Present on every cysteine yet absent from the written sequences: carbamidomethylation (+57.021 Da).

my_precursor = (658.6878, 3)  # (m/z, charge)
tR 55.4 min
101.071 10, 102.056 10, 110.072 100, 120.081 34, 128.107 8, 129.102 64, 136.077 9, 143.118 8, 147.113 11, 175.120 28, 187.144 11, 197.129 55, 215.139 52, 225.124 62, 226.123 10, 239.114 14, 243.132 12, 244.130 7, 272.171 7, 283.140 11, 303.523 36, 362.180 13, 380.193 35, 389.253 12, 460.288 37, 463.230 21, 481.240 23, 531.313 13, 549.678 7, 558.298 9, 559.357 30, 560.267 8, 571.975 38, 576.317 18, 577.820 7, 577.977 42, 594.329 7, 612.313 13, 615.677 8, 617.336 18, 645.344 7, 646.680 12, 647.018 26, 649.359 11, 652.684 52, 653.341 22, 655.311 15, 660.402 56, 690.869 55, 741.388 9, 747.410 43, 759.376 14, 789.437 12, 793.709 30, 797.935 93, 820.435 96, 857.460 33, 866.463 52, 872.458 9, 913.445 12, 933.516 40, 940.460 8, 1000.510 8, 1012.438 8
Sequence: (ac)-SLHTLFGDKLCTVATLR (very likely, 85%); alternatively other (long shot, 15%)
Calculated monoisotopic mass: 1973.0404 Da
Cleavages seen: 14 of 16
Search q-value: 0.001
Protein: Albumin (ALB, P02768)
Measured neutral mass: 1973.042 Da
Residues whose order the peaks leave open: G7-D8, T15-L16
What each peak is:
175.12 y1
389.25 y3
460.29 y4
559.36 y5
660.40 y6
820.44 y7
933.52 y8
531.31 y9(2+)
617.34 y11(2+)
690.87 y12(2+)
747.41 y13(2+)
797.94 y14(2+)
866.46 y15(2+)
577.98 y15(3+)
615.68 y16(3+)
243.13 b2
380.19 b3
481.24 b4
594.33 b5
741.39 b6
913.45 b8
577.82 b10(2+)
857.46 y15-H2O(2+)
225.12 b2-H2O
362.18 b3-H2O
463.23 b4-H2O
576.32 b5-H2O
102.06 a1
215.14 a2
652.68 parent-H2O(3+)
239.11 int(HT)
244.13 int(DK)
110.07 imm. H
120.08 imm. F

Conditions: The sample was prepared from Homo sapiens. Digestion protease: trypsin. Fragmentation type: HCD.